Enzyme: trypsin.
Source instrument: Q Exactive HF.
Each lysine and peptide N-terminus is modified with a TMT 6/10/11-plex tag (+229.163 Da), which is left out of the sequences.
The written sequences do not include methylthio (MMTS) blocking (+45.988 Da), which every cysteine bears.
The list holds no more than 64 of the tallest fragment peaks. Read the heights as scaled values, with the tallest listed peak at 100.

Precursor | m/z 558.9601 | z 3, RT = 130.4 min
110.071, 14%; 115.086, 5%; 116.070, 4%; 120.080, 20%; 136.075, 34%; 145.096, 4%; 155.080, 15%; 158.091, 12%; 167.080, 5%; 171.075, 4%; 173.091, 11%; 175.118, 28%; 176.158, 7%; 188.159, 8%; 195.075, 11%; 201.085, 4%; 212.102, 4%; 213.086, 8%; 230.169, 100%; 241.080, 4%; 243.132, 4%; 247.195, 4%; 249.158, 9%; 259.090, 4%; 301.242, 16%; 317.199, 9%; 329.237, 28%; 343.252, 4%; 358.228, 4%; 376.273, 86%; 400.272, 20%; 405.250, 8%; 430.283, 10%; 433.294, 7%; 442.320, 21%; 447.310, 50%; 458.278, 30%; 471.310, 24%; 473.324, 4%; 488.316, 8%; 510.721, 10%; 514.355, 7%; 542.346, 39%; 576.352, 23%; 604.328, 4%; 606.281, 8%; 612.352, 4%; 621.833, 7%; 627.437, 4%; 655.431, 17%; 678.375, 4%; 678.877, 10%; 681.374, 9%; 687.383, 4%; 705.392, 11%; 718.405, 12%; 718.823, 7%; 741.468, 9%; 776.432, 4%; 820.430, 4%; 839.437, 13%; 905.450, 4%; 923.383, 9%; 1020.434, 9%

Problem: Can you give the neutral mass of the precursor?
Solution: 1673.858 Da, the result of (m/z minus 1.00728) times 3.

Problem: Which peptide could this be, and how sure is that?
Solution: VAAALPGMESTQDR
Confidence in the match: very high
Could also be: none

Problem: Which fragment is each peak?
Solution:
y1-NH3	158.091
y1	175.118
tag ion	230.169
a1	301.242
b1	329.237
b2	400.272
b3	471.310
y9++	510.721
a4	514.355
b4	542.346
y5	606.281
a5	627.437
b5	655.431
y8	923.383
y9	1020.434